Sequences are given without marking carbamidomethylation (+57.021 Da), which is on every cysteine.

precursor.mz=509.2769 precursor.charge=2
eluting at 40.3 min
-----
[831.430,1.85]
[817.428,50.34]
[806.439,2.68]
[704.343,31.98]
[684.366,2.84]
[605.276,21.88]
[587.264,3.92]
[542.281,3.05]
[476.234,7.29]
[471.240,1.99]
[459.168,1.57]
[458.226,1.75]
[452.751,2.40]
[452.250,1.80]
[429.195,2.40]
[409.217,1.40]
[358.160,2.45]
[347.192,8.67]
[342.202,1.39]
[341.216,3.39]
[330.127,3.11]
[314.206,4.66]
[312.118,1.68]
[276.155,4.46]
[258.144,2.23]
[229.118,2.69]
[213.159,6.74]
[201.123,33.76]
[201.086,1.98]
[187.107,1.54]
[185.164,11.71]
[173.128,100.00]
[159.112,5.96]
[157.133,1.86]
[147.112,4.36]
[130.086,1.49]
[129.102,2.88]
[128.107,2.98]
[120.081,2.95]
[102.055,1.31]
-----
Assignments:
  147.112 y1
  276.155 y2
  347.192 y3
  476.234 y4
  605.276 y5
  704.343 y6
  817.428 y7
  409.217 y7^2+
  201.123 b2
  314.206 b3
  129.102 y1-H2O
  130.086 y1-NH3
  258.144 y2-H2O
  458.226 y4-H2O
  587.264 y5-H2O
  173.128 a2
  185.164 internal-IV-CO
  201.086 internal-EA
  213.159 internal-IV
  229.118 internal-VE
  312.118 internal-EEA-H2O
  330.127 internal-EEA
  342.202 internal-IVE
  358.160 internal-VEE
  429.195 internal-VEEA
  459.168 internal-EEAE
  471.240 internal-IVEE
  102.055 immonium E
Peptide matches:
1) SIIVEEAEK: 0.99
Mods: none
Elemental formula: C44H76N10O17
Theoretical neutral mass: 1016.5390 Da
Cleavages seen: 7 of 8
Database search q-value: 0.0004
Residues the ladder does not order: S1-I2

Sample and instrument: Species sampled: Marchantia polymorpha. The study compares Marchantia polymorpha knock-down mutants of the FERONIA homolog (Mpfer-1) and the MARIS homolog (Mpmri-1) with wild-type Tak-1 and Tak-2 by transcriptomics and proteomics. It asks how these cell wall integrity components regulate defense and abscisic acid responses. Digestion of the proteins employed trypsin. Fragmentation was carried out by HCD, with Q Exactive Plus as the instrument.